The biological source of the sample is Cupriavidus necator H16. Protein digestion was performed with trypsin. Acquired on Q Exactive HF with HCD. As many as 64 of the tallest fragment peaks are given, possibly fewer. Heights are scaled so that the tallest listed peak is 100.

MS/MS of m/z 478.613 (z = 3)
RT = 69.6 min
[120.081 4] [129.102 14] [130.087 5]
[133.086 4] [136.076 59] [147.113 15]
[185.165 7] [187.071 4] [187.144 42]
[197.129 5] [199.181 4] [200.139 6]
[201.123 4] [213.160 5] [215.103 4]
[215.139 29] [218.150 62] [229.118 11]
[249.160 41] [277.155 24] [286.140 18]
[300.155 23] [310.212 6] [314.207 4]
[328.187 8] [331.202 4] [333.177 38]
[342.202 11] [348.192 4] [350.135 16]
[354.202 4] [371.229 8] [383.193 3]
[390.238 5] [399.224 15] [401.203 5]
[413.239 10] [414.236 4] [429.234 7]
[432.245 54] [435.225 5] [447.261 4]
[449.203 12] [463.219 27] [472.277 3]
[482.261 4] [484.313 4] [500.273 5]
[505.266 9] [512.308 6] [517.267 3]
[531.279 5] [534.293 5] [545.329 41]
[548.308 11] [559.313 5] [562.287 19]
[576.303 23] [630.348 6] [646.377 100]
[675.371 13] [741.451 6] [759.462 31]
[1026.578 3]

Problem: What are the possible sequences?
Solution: YLLDAVITLVDAK 99%

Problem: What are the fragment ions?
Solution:
129.102 → y1-H2O+
130.087 → y1-NH3+
136.076 → immonium Y
147.113 → y1+
185.165 → internal VI-CO
187.071 → internal DA
187.144 → internal IT-CO
197.129 → internal IT-H2O
200.139 → y2-H2O+
201.123 → y2-NH3+
213.160 → internal VI
215.103 → internal VD
215.139 → internal IT
218.150 → y2+
229.118 → internal LD
249.160 → a2+
277.155 → b2+
286.140 → internal DAV
300.155 → internal LDA
314.207 → internal VIT
328.187 → internal LVD
333.177 → y3+
342.202 → internal LLD
371.229 → y7-H2O++
390.238 → b3+
399.224 → internal LDAV
413.239 → internal LLDA
414.236 → y4-H2O+
429.234 → internal TLVD
432.245 → y4+
505.266 → b4+
545.329 → y5+
548.308 → a5+
576.303 → b5+
646.377 → y6+
675.371 → b6+
741.451 → y7-H2O+
759.462 → y7+
1026.578 → y10-H2O+

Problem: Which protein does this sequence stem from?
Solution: GTP-binding protein (E6A55_00990, A0AAE6DEN8), residues 123 to 135; the same sequence is also encoded elsewhere (other genes: 1).

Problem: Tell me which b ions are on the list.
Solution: b2, b3, b4, b5 and b6.

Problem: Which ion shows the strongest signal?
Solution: The ion y6+ accounts for m/z 646.377: the last 6 residues (TLVDAK), charge 1+.

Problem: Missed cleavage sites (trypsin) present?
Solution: None were missed.